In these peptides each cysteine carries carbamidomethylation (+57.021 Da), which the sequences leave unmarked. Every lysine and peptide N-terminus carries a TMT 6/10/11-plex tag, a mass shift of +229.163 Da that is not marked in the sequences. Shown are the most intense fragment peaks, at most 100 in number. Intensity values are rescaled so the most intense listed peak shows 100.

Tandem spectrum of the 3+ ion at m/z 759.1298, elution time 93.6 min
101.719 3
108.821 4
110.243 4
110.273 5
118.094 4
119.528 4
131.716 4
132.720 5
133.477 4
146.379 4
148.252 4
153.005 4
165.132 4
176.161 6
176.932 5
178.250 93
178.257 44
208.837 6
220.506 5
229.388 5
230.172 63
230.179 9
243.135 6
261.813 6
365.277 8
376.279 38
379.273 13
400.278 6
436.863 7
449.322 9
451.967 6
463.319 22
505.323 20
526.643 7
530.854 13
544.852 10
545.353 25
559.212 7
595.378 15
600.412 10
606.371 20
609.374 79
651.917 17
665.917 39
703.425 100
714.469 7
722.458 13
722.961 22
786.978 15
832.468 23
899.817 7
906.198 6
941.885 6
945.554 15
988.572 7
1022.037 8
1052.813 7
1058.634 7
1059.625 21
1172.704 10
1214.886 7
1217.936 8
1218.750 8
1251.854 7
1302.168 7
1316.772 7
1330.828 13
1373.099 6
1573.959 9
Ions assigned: 703.425 y4, 609.374 b7^2+, 230.172 whole tag, 665.917 b8^2+, 376.279 y1, 832.468 y5, 463.319 b5^2+, 722.961 b9^2+ isotope, 505.323 y2, 606.371 y3, 945.554 y6, 786.978 b10^2+, 1330.828 b8, 722.458 b9^2+, 379.273 b3^2+, 544.852 b6^2+, 1058.634 y7, 400.278 b2, 243.135 internal EL
Interpretation: IGKPAYELLEPTEK
Assignment confidence: high
Chemical formula: C97[13C]12H178N19[15N]3O29
Matched intensity: 51%
Bonds covered: 11 of 13
Species: Desulfitobacterium hafniense
Residues whose order the peaks leave open: I1-G2, P4-A5

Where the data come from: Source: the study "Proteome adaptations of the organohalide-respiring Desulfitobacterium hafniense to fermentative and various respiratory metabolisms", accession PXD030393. Organism of origin: Desulfitobacterium hafniense DCB-2. The sample: strain: DCB-2; material: cells; extract: OFF-Gel peptide fraction; fraction: 03. Digestion of the proteins employed trypsin. Measured on Orbitrap Fusion Lumos (HCD).